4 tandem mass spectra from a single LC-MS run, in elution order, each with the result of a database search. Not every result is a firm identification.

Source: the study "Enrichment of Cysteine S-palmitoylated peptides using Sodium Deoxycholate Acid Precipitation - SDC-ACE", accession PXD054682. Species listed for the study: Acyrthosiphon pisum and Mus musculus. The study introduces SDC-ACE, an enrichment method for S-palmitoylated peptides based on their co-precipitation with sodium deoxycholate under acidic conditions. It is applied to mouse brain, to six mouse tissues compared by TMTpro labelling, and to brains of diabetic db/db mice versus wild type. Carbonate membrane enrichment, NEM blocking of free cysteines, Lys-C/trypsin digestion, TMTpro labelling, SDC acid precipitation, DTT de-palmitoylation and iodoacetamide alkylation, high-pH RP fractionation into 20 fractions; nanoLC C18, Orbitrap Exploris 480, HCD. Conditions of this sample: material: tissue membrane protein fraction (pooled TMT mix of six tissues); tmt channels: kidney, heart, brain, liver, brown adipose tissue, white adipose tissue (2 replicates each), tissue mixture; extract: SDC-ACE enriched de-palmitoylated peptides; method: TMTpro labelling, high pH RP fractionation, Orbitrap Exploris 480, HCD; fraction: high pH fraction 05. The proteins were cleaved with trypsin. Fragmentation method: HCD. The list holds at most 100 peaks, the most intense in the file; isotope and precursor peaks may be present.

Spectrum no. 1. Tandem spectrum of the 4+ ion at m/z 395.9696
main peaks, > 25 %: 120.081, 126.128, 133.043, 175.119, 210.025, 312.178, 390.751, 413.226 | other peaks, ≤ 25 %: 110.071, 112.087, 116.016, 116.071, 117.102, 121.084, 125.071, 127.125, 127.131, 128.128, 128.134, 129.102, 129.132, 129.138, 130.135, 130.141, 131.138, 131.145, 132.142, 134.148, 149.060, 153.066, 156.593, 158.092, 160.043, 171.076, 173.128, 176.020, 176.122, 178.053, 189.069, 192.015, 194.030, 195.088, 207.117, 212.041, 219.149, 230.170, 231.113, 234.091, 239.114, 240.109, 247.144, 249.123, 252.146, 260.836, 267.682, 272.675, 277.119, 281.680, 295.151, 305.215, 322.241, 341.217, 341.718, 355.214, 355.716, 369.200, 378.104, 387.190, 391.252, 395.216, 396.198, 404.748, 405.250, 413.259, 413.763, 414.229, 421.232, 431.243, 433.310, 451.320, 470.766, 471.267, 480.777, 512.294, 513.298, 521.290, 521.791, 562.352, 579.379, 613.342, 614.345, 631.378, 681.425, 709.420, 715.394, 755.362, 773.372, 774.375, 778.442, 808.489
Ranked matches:
1) [TMTpro]-KEFVC[Carbamidomethyl]TVTHR - 95%
Monoisotopic mass: 1579.8465 Da | Intensity explained: 68% | Species: Mus musculus
Fragment matches: 110.071 [imm(H)] | 112.087 [imm(R-NH3)] | 120.081 [imm(F)] | 121.084 [imm(F) 13C] | 126.128 [tag reporter] | 127.125 [tag reporter] | 127.131 [tag reporter] | 128.128 [tag reporter] | 128.134 [tag reporter] | 129.132 [tag reporter] | 129.138 [tag reporter] | 130.135 [tag reporter] | 130.141 [tag reporter] | 131.138 [tag reporter] | 131.145 [tag reporter] | 132.142 [tag reporter] | 133.043 [imm(C(cam))] | 134.148 [tag reporter] | 156.593 [y2++] | 158.092 [y1-NH3] | 175.119 [y1] | 176.122 [y1 13C] | 207.117 [y3++] | 219.149 [int FV-CO] | 239.114 [int TH] | 247.144 [int FV] | 249.123 [int EF-CO] | 272.675 [b2-H2O++] | 277.119 [int EF] | 281.680 [b2++] | 295.151 [y2-NH3] | 305.215 [intact tag] | 312.178 [y2] | 355.214 [b3++] | 355.716 [b3++ 13C] | 387.190 [y6++] | 395.216 [y3-H2O] | 404.748 [b4++] | 405.250 [b4++ 13C] | 413.226 [y3] | 414.229 [y3 13C] | 433.310 [b1] | 512.294 [y4] | 513.298 [y4 13C] | 562.352 [b2] | 613.342 [y5] | 614.345 [y5 13C] | 681.425 [a3] | 709.420 [b3] | 755.362 [y6-H2O] | 773.372 [y6] | 774.375 [y6 13C] | 808.489 [b4]

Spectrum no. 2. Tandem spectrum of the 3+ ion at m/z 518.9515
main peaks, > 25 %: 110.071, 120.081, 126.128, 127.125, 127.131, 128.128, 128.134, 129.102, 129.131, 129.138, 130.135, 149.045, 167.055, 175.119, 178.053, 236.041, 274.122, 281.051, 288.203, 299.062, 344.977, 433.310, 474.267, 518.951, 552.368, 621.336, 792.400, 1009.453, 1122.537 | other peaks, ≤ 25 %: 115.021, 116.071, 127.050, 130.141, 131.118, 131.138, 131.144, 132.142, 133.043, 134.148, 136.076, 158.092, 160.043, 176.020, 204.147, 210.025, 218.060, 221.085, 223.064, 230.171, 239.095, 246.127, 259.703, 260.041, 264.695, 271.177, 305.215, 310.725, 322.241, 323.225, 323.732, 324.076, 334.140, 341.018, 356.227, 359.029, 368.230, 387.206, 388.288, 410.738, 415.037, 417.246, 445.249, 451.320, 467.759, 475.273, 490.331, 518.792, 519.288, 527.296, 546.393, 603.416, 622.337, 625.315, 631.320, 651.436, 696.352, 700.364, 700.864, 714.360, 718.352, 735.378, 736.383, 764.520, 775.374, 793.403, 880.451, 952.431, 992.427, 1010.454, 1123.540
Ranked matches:
1) [TMTpro]-KIGC[Carbamidomethyl]GNFGELR - 99%
Monoisotopic mass: 1553.8309 Da | Intensity explained: 61%
Fragment matches: 120.081 [imm(F)] | 126.128 [tag reporter] | 127.125 [tag reporter] | 127.131 [tag reporter] | 128.128 [tag reporter] | 128.134 [tag reporter] | 129.131 [tag reporter] | 129.138 [tag reporter] | 130.135 [tag reporter] | 130.141 [tag reporter] | 131.138 [tag reporter] | 131.144 [tag reporter] | 132.142 [tag reporter] | 133.043 [imm(C(cam))] | 134.148 [tag reporter] | 158.092 [y1-NH3] | 175.119 [y1] | 218.060 [int GC[Carbamidomethyl]] | 264.695 [b2-H2O++] | 271.177 [y2-NH3] | 288.203 [y2] | 305.215 [intact tag] | 334.140 [int FGE] | 410.738 [b5++] | 417.246 [y3] | 433.310 [b1] | 467.759 [b6++] | 474.267 [y4] | 475.273 [y4 13C] | 518.951 [p+++] | 519.288 [p+++ 13C] | 546.393 [b2] | 603.416 [b3] | 621.336 [y5] | 622.337 [y5 13C] | 625.315 [b9-H2O++] | 718.352 [y6-NH3] | 735.378 [y6] | 736.383 [y6 13C] | 775.374 [y7-NH3] | 792.400 [y7] | 793.403 [y7 13C] | 952.431 [y8] | 992.427 [y9-NH3] | 1009.453 [y9] | 1010.454 [y9 13C] | 1122.537 [y10] | 1123.540 [y10 13C]

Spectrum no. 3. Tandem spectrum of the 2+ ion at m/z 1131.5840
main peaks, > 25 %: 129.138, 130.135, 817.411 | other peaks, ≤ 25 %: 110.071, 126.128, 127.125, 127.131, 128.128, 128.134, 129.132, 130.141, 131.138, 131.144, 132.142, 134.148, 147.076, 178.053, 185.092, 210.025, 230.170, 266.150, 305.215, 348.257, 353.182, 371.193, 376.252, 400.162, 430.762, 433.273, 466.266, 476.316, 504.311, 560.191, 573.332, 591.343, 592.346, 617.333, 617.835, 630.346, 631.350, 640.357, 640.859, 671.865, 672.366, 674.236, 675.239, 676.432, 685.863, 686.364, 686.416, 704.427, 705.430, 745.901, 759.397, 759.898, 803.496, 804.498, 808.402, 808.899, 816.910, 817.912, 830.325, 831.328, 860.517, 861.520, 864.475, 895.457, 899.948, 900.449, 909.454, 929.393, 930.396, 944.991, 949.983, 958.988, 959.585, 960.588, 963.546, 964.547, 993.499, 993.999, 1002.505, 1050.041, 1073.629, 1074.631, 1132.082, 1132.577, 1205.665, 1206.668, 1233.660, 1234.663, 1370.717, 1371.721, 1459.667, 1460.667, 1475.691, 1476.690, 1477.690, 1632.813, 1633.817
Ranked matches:
1) [TMTpro]-AGASIVGVNC[Carbamidomethyl]HFDPSVSLQ - 99%
Monoisotopic mass: 2261.1435 Da | Intensity explained: 73% | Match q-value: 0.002 | Species: Mus musculus | Termini: one end was not made by the enzyme
Fragment matches: 110.071 [imm(H)] | 126.128 [tag reporter] | 127.125 [tag reporter] | 127.131 [tag reporter] | 128.128 [tag reporter] | 128.134 [tag reporter] | 129.132 [tag reporter] | 129.138 [tag reporter] | 130.135 [tag reporter] | 130.141 [tag reporter] | 131.138 [tag reporter] | 131.144 [tag reporter] | 132.142 [tag reporter] | 134.148 [tag reporter] | 147.076 [y1] | 185.092 [int PS] | 305.215 [intact tag] | 348.257 [a1] | 371.193 [int PSVS] | 376.252 [b1] | 400.162 [int HFD] | 433.273 [b2] | 476.316 [a3] | 504.311 [b3] | 560.191 [int C[Carbamidomethyl]HFD] | 573.332 [b4-H2O] | 591.343 [b4] | 592.346 [b4 13C] | 630.346 [y6] | 631.350 [y6 13C] | 676.432 [a5] | 685.863 [b11++] | 686.364 [b11++ 13C] | 686.416 [b5-H2O] | 704.427 [b5] | 705.430 [b5 13C] | 759.397 [b12++] | 759.898 [b12++ 13C] | 803.496 [b6] | 804.498 [b6 13C] | 808.402 [b13-NH3++] | 808.899 [b13-NH3++ 13C] | 816.910 [b13++] | 860.517 [b7] | 861.520 [b7 13C] | 899.948 [b15-H2O++] | 959.585 [b8] | 960.588 [b8 13C] | 993.499 [b17-NH3++] | 993.999 [b17-NH3++ 13C] | 1050.041 [b18-NH3++] | 1073.629 [b9] | 1074.631 [b9 13C] | 1205.665 [a10] | 1206.668 [a10 13C] | 1233.660 [b10] | 1234.663 [b10 13C] | 1370.717 [b11] | 1371.721 [b11 13C] | 1459.667 [y13] | 1460.667 [y13 13C] | 1632.813 [b13]

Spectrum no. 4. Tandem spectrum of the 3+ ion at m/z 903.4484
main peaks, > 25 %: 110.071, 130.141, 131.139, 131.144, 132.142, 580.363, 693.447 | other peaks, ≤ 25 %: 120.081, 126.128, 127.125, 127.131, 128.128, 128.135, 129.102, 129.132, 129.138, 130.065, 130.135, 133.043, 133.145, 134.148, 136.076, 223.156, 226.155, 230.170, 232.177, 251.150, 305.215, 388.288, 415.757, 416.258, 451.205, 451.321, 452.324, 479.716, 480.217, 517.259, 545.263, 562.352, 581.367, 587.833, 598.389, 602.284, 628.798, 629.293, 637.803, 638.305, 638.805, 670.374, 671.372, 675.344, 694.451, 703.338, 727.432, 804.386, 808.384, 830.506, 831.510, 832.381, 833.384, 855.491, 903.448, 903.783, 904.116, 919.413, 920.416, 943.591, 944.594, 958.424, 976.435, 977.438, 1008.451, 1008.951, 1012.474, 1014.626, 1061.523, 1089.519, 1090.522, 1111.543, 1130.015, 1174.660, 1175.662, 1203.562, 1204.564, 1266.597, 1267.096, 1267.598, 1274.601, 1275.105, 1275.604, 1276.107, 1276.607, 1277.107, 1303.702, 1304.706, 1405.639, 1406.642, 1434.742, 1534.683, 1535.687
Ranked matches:
1) [TMTpro]-D[Dehydrated]DWESGLNAMEC[Carbamidomethyl]ALHLEK[TMTpro] - 45%
2) [TMTpro]-DD[Dehydrated]WESGLNAMEC[Carbamidomethyl]ALHLEK[TMTpro] - 45%
These differ only in where the modification sits.
Species: Mus musculus
Fragment matches (top candidate): 110.071 [imm(H)] | 126.128 [tag reporter] | 127.125 [tag reporter] | 127.131 [tag reporter] | 128.128 [tag reporter] | 128.135 [tag reporter] | 129.132 [tag reporter] | 129.138 [tag reporter] | 130.135 [tag reporter] | 130.141 [tag reporter] | 131.139 [tag reporter] | 131.144 [tag reporter] | 132.142 [tag reporter] | 133.043 [imm(C(cam))] | 133.145 [tag reporter] | 134.148 [tag reporter] | 223.156 [int LH-CO] | 251.150 [int LH] | 305.215 [intact tag] | 415.757 [y4++] | 416.258 [y4++ 13C] | 451.321 [y1] | 452.324 [y1 13C] | 517.259 [b2] | 562.352 [y2-H2O] | 580.363 [y2] | 581.367 [y2 13C] | 587.833 [y7++] | 675.344 [a3] | 693.447 [y3] | 694.451 [y3 13C] | 703.338 [b3] | 804.386 [a4] | 830.506 [y4] | 831.510 [y4 13C] | 832.381 [b4] | 833.384 [b4 13C] | 903.448 [p+++] | 903.783 [p+++ 13C] | 904.116 [p+++ 13C2] | 919.413 [b5] | 920.416 [b5 13C] | 943.591 [y5] | 944.594 [y5 13C] | 958.424 [b6-H2O] | 976.435 [b6] | 977.438 [b6 13C] | 1008.451 [b15++] | 1008.951 [b15++ 13C] | 1014.626 [y6] | 1061.523 [a7] | 1089.519 [b7] | 1090.522 [b7 13C] | 1174.660 [y7] | 1175.662 [y7 13C] | 1203.562 [b8] | 1204.564 [b8 13C] | 1274.601 [b9] | 1275.604 [b9 13C] | 1276.607 [b9 13C2] | 1303.702 [y8] | 1304.706 [y8 13C] | 1405.639 [b10] | 1406.642 [b10 13C] | 1434.742 [y9] | 1534.683 [b11] | 1535.687 [b11 13C]